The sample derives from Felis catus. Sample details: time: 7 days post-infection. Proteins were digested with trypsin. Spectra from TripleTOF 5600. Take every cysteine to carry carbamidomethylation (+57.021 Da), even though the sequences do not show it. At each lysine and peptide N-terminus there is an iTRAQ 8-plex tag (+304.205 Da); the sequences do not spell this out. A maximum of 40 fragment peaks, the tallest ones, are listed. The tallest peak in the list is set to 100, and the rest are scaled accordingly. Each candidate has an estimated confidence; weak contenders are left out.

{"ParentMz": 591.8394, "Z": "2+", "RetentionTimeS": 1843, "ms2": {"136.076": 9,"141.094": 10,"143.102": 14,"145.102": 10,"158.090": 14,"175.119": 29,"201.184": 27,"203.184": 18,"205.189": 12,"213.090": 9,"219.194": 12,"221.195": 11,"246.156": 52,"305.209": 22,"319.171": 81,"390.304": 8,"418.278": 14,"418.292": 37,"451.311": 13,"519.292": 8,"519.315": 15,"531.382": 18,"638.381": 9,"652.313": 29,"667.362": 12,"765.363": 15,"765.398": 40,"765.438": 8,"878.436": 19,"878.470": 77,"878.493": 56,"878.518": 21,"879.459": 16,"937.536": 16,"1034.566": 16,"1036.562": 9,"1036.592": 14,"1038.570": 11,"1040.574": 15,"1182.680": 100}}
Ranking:
- LIFADGSR, probability 0.95
Modified residues: only the fixed ones
Elemental formula: C46[13C]7H87N14[15N]O15
Mass error: -5.8 ppm
Explained intensity: 38%
Bond coverage: 4 of 7
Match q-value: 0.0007
Organism: Felis catus
Order not shown by the fragments: F3-D5, G6-S7
Explained peaks:
y1 +R	175.119
y3 +GS	319.171
y6 +FAD	652.313
y7 +I	765.398
b1 +L	418.292
b2 +I	531.382
y1-NH3	158.090
a1	390.304
parent	1182.680